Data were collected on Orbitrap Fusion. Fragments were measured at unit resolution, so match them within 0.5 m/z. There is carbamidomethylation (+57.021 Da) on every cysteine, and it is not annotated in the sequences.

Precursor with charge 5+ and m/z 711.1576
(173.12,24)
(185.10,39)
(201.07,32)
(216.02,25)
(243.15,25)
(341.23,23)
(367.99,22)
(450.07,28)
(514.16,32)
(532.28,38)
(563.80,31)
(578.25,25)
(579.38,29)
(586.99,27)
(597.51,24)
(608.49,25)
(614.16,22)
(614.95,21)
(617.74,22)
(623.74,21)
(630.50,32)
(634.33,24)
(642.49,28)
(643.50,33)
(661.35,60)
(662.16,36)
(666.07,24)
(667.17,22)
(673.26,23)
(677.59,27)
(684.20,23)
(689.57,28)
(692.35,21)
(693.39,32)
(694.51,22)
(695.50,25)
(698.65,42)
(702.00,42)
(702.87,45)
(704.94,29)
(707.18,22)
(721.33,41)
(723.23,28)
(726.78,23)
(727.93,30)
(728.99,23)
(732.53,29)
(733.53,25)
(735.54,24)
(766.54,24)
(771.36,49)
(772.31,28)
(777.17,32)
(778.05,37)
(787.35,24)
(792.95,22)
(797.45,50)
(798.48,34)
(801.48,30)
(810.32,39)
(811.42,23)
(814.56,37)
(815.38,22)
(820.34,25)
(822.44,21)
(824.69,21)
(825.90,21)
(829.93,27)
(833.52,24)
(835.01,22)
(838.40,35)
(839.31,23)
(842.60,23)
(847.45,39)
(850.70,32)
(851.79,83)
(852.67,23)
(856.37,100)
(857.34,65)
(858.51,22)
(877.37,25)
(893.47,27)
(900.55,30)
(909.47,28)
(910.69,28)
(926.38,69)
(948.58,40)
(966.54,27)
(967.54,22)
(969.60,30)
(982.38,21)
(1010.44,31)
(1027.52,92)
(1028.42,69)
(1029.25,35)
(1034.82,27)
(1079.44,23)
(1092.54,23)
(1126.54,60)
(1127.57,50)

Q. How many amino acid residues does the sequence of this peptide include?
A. Peptide length = 30 residues.

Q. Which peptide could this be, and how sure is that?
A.
#1 MPSHQGAEQQQQQHHVFISQVVTEK[+8.0142]EFLSR[+10.0083] [very strong, 99%]

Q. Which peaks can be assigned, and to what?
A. 185.10 y1, 201.07 a2, 532.28 y4, 563.80 y9^2, 661.35 y5, 692.35 y17^3 or b7-17, 797.45 y6, 820.34 b8-18 or y20^3, 838.40 b8, 839.31 b8 isotope, 877.37 b15^2, 900.55 y15^2, 909.47 y7-17, 926.38 b16^2 or y7, 948.58 y23^3, 1027.52 y8, 1028.42 y8 isotope, 1126.54 y9, 1127.57 y9 isotope

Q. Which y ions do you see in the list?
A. y1, y4, y5, y6, y8, y9, y15 and y23.